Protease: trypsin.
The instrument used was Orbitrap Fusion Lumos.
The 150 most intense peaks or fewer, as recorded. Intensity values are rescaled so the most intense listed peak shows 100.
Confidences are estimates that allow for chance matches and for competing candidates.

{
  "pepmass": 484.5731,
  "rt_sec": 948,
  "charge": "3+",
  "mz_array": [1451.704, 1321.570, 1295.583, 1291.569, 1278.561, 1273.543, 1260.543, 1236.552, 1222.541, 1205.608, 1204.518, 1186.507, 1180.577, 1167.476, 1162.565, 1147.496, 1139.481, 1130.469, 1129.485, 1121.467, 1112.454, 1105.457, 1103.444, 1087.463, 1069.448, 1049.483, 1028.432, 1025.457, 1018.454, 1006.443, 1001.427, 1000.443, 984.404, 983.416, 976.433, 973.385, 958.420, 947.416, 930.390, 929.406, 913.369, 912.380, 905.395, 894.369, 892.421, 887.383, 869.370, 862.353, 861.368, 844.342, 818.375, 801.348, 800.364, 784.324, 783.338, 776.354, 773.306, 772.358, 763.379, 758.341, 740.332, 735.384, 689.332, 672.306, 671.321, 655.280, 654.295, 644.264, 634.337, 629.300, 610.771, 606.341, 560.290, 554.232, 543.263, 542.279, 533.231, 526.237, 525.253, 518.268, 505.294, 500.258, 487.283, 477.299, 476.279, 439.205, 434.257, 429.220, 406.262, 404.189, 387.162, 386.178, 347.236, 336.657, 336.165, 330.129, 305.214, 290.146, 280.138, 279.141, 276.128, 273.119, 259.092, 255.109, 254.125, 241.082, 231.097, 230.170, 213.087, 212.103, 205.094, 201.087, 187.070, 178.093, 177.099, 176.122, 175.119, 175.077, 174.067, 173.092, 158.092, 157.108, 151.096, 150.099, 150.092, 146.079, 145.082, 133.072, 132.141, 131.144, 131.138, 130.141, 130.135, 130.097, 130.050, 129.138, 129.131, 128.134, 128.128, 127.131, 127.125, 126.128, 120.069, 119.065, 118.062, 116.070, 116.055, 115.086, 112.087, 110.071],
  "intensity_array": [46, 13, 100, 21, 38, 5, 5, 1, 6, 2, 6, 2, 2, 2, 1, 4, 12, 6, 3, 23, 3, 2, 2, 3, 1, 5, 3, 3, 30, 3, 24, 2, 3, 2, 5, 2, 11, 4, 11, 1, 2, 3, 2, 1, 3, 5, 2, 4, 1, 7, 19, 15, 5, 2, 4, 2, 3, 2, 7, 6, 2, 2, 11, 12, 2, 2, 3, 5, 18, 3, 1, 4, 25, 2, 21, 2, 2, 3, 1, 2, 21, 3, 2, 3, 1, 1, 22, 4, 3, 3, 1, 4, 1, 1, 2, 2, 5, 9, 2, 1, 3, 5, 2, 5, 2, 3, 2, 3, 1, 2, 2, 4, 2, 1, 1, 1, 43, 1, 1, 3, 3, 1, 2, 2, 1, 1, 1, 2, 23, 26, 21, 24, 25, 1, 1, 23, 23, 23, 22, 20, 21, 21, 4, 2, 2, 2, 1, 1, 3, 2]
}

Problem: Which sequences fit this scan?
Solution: [+304.2071]-EAEEENRDR, very strong

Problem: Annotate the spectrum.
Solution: imm R-NH3 (112.087); reporter ion (126.128); reporter ion (127.125); reporter ion (127.131); reporter ion (128.128); reporter ion (128.134); reporter ion (129.131); reporter ion (129.138); reporter ion (130.135); reporter ion (130.141); reporter ion (131.138); reporter ion (131.144); reporter ion (132.141); y1-H2O (157.108); y1-NH3 (158.092); internal-AE-CO (173.092); y1 (175.119); y1 isotope (176.122); internal-AE (201.087); internal-EE-CO (231.097); internal-EE-H2O (241.082); internal-EE (259.092); y2-NH3 (273.119); y2 (290.146); cleaved tag (305.214); internal-AEE (330.129); y5-H2O++ (336.165); y5-NH3++ (336.657); internal-NRD (386.178); a1 (406.262); y3-NH3 (429.220); b1 (434.257); a2 (477.299); b2-H2O (487.283); b2 (505.294); y4-H2O (542.279); y4-NH3 (543.263); y4 (560.290); a3 (606.341); b3 (634.337); y5-H2O (671.321); y5-NH3 (672.306); y5 (689.332); a4 (735.384); b4 (763.379); y6-H2O (800.364); y6-NH3 (801.348); y6 (818.375); b5 (892.421); y7-H2O (929.406); y7-NH3 (930.390); y7 (947.416); y8-H2O (1000.443); y8-NH3 (1001.427); y8 (1018.454); b7 (1162.565); precursor (1451.704)

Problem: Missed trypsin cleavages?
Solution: 1 left uncut: after R7.

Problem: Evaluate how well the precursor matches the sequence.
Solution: Calc. m/z 484.5730, error +0.1 ppm.